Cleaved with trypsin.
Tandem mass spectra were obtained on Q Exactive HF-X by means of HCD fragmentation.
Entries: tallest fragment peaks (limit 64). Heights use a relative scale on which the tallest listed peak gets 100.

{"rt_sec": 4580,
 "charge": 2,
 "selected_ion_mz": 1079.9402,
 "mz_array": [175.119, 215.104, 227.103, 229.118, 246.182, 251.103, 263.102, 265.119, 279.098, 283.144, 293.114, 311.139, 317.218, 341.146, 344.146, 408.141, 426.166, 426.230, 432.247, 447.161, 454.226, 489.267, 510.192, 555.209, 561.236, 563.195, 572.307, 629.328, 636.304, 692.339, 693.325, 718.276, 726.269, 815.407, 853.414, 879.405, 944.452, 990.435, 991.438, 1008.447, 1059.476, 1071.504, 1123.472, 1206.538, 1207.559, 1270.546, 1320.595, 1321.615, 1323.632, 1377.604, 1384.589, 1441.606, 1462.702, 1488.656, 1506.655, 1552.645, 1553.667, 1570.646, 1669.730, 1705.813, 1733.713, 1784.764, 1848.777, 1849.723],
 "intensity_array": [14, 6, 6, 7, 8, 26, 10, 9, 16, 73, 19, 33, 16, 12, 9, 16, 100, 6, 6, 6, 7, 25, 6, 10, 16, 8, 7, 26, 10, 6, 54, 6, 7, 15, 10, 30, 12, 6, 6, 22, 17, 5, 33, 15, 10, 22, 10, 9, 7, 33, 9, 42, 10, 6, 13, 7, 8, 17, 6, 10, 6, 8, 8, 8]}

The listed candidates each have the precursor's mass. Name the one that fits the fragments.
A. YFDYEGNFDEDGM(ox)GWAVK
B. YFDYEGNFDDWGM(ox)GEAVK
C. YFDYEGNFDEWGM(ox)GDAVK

C fits best. b and y ions that find a matching peak: 13 for A, 12 for B and 17 for C.

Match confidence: 99%
Ion assignments: y2 246.18 | y3 317.22 | y4 432.25 | y5 489.27 | y6 636.30 | y7 693.33 | y8 879.41 | y9 1008.45 | y10 1123.47 | y11 1270.55 | y12 1384.59 | y13 1441.61 | y14 1570.65 | y15 1733.71 | b2 311.14 | b3 426.17 | b5 718.28 | y6-CH4SO 572.31 | y7-CH4SO 629.33 | y8-CH4SO 815.41 | y9-CH4SO 944.45 | y9-H2O 990.44 | y10-CH4SO 1059.48 | y11-CH4SO 1206.54 | y12-CH4SO 1320.60 | y13-CH4SO 1377.60 | y14-CH4SO 1506.66 | y14-H2O 1552.65 | a2 283.14 | int. DY-CO 251.10 | int. FD 263.10 | int. YE-CO 265.12 | int. DY 279.10 | int. YE 293.11 | int. DYE 408.14 | int. FDYE 555.21 | y9-H2O iso1 991.44